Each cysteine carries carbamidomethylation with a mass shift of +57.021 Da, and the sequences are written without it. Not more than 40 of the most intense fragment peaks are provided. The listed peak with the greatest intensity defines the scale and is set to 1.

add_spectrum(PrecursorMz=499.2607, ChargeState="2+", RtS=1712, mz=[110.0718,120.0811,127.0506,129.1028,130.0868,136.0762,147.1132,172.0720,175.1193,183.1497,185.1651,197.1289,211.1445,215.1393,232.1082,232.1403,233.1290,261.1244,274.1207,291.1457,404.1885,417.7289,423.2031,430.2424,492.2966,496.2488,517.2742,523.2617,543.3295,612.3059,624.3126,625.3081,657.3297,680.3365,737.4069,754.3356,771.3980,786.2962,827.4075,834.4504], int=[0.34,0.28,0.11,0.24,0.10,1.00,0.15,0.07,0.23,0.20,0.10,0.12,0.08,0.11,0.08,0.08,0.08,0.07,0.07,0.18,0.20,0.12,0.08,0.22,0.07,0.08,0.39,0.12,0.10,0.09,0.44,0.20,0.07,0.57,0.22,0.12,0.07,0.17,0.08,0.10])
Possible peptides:
#1 YPITSGFGR: near certain, 99%
Formula: C46H68N12O13; Calculated mass: 996.5029 Da; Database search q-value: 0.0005; Precursor neutral mass: 996.507 Da; Order not shown by the fragments: S5-F7
Ions assigned: 136.0762 imm. Y; 624.3126 y6; 120.0811 imm. F; 175.1193 y1; 523.2617 y5; 417.7289 y8 2+; 834.4504 y8; 233.1290 a2; 232.1403 y2; 261.1244 b2

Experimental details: The digestion used trypsin. The peptide ions were fragmented by HCD; the mass spectrometer was Orbitrap Fusion Lumos.